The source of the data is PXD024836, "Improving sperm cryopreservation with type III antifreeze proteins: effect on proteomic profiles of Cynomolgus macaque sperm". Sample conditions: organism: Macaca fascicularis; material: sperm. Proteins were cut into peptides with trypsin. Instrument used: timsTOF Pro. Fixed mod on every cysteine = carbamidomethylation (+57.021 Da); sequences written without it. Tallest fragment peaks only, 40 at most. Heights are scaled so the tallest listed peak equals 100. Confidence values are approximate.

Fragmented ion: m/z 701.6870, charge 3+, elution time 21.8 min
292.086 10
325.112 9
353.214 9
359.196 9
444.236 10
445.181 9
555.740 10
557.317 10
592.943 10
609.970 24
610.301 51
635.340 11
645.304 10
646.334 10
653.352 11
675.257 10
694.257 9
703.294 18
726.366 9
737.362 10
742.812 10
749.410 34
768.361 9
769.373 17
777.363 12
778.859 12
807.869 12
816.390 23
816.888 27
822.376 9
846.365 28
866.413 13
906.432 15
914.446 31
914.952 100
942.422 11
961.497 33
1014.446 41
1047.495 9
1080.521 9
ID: FKPVTNQIECHPYLTQK
Certainty: 0.90
PTMs: only the fixed ones
Calculated monoisotopic mass: 2102.0619 Da
Error: -10.8 ppm
Backbone bonds with an ion: 5 of 16
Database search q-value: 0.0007
Precursor neutral mass: 2102.039 Da
Residues whose order the peaks leave open: F1-K2, P3-V4, T5-H11, Y13-T15, Q16-K17
Assigned peaks:
359.20  y3-NH3
609.97  y15+++
610.30  y15+++ isotope
635.34  y5-NH3
653.35  internal PVTNQI
726.37  b12++
749.41  y6
807.87  y13-NH3++
816.39  y13++
816.89  y13++ isotope
906.43  b15-NH3++
914.45  y15++
914.95  b15++